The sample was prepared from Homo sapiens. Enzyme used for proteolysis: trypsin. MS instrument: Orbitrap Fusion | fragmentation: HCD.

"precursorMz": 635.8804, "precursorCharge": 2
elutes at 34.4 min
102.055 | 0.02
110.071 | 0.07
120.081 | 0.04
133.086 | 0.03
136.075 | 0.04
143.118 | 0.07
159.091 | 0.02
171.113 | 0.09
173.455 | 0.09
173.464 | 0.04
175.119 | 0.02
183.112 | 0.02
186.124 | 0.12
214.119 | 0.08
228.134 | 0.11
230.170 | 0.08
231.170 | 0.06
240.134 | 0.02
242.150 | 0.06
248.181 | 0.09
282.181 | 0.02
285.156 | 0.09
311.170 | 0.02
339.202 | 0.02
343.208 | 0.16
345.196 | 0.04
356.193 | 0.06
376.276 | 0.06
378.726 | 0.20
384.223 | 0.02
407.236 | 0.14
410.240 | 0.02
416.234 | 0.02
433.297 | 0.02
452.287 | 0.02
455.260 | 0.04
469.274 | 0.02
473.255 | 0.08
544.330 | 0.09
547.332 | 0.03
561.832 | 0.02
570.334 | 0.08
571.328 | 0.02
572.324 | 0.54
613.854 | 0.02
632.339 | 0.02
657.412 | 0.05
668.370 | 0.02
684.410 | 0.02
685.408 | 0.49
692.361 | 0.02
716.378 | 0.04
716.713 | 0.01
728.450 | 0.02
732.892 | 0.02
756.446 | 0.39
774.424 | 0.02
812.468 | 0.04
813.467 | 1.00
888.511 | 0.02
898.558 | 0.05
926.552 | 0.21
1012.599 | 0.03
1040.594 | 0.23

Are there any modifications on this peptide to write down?
Yes, specifically a TMT 6/10/11-plex tag on the N-terminus.

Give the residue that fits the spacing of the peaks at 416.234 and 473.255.
It works out to 57.021, which fits glycine (G) (residue mass 57.021).

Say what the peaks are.
y2 231.170, b1 345.196, b2 416.234, b3 473.255, b4 572.324, b5 685.408, b6 756.446, b7 813.467, b8 926.552, b9 1040.594, a4 544.330, a5 657.412, a6 728.450, a8 898.558, a9 1012.599, int GL-CO 143.118, int GL 171.113, int NV-CO 186.124, int NV 214.119, int LN 228.134, int IAG 242.150, int GLN 285.156, int AGLN 356.193, int GLNV 384.223, intact tag 230.170

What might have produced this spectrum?
  (tmt)-DAGVIAGLNVL | confident